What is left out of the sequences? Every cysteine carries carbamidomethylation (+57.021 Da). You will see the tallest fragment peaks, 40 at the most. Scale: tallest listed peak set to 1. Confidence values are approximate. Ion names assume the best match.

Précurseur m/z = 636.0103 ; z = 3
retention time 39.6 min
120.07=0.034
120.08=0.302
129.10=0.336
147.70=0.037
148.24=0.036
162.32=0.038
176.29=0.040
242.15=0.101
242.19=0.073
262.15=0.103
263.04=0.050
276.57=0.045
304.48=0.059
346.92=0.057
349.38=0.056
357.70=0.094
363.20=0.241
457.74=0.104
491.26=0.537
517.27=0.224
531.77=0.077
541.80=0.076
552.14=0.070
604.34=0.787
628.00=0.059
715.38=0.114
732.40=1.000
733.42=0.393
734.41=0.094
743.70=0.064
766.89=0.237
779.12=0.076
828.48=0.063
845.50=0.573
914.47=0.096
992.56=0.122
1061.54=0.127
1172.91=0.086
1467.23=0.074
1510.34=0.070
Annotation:
mz,ion
120.08,immonium F
242.15,internal LQ
242.19,b2+
262.15,y2+
357.70,y6-H2O++
363.20,y3+
457.74,b8++
491.26,y4+
604.34,y5+
715.38,y6-NH3+
732.40,y6+
845.50,y7+
914.47,b8+
992.56,y8+
1061.54,b9+
Call: IKTAEEQNFLQLQTSR
Assignment confidence: almost certain
Not ruled out: none
Mods: none; Formula: C82H136N24O28; Mass error: +7.1 ppm; Intensity explained: 64%; Bonds covered: 8 of 15; From protein: C-type lectin domain family 4 member M (CLEC4M, Q9H2X3); Protein's organism: Homo sapiens; Neutral mass: 1905.009 Da; Order not shown by the fragments: I1-K2, T3-N8, S15-R16

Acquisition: Material from Homo sapiens was analysed. Fragmentation technique: HCD.